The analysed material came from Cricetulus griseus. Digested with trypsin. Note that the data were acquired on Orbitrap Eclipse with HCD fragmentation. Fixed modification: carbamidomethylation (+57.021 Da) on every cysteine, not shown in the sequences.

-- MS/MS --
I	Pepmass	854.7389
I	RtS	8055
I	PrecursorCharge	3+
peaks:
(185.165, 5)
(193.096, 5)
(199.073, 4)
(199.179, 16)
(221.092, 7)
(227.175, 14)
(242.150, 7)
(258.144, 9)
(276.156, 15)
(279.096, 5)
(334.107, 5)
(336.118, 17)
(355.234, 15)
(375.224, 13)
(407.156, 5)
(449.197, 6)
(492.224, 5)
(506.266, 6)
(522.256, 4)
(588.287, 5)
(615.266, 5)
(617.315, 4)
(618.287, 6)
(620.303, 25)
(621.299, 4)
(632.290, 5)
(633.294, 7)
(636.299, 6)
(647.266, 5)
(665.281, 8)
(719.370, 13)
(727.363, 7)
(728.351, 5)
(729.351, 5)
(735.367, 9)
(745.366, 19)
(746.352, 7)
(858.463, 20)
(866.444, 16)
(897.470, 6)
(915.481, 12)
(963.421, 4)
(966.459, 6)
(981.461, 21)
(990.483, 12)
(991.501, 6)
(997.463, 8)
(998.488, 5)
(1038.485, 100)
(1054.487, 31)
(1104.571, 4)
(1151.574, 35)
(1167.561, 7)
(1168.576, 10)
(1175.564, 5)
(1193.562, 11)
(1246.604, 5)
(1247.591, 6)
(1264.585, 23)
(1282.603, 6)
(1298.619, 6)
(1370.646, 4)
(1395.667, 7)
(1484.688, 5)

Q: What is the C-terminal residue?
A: The residue is lysine (K).

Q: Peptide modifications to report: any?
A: Modified: yes (oxidation on M13).

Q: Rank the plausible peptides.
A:
  ILQSSSEIGYDAM(+15.99)LGDFVNMVEK	near certain

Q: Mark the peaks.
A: int GY-CO (193.096), a2 (199.179), int GY (221.092), b2 (227.175), int LQ (242.150), y2-H2O (258.144), y2 (276.156), int YD (279.096), int DAM(+15.99) (334.107), int GYD (336.118), b3 (355.234), y3 (375.224), int GYDA (407.156), int FVNM (492.224), y4 (506.266), y5 (620.303), y6 (719.370), b7-H2O (727.363), b7-NH3 (728.351), b7 (745.366), b8 (858.463), y7 (866.444), b9-H2O (897.470), b9 (915.481), y8 (981.461), y9 (1038.485), y10 (1151.574), b11-H2O (1175.564), b11 (1193.562), b12-H2O (1246.604), b12-NH3 (1247.591), b12 (1264.585), y11 (1298.619), y13 (1484.688)

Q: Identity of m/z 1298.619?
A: Assignment for m/z 1298.619: y11, i.e. the last 11 residues (MLGDFVNMVEK), charge 1+.

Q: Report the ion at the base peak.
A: m/z 1038.485: y9, the last 9 residues (GDFVNMVEK), charge 1+.

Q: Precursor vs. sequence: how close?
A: The error is -3.1 ppm, given a calculated m/z of 854.7416.

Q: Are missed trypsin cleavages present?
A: No missed cleavages.